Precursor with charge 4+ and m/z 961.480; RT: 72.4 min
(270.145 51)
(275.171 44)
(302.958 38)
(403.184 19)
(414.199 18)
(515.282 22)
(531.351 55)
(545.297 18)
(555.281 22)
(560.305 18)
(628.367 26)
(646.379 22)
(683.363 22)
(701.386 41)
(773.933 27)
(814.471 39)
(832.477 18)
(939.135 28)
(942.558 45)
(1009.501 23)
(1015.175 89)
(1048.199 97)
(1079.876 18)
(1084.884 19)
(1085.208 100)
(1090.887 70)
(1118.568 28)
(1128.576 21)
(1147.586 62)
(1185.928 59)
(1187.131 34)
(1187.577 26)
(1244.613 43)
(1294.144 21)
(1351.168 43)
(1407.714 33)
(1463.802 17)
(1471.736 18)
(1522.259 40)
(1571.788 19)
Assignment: STVDGLQVTQLNVDHTTENEDELFRLSQLGLDAGK
Match probability: 90%
Elemental formula: C163H264N46O61 | Monoisotopic mass: 3841.8970 Da | Matched intensity: 58% | Source protein: TGF-beta-activated kinase 1 and MAP3K7-binding protein 1 (TAB1, Q15750) | Residues whose order the peaks leave open: S1-V3, D14-H15, T16-D21, E22-L29, G30-D32, A33-K35
Annotation: 270.145 b3-H2O, 275.171 y3, 403.184 b4, 414.199 internal-DGLQ, 555.281 b6-H2O, 560.305 y6, 773.933 y14^2, 1015.175 y27^3, 1048.199 y28^3, 1090.887 y29^3, 1118.568 y20^2, 1128.576 y30^3, 1147.586 y31^3, 1185.928 y32^3, 1244.613 y22^2, 1294.144 y23^2, 1351.168 y24^2, 1407.714 y25^2, 1471.736 y26^2, 1522.259 y27^2, 1571.788 y28^2

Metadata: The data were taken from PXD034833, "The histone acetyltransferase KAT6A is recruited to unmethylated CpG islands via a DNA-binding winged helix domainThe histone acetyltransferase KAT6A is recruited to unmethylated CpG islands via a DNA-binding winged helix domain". Taxon: Homo sapiens. Affinity purification–mass spectrometry to identify interaction partners of the histone acetyltransferase KAT6A. FLAG-HA-tagged wild-type KAT6A, a winged helix WH1 KQ-AA DNA-binding mutant and a FLAG-HA-GFP control were stably expressed in HEK293 cells and immunoprecipitated, in biological triplicates. Experimental condition: strain: HEK293; material: cells; extract: FLAG immunoprecipitation. enzyme=trypsin. The instrument was Q Exactive HF, and the fragmentation method was HCD.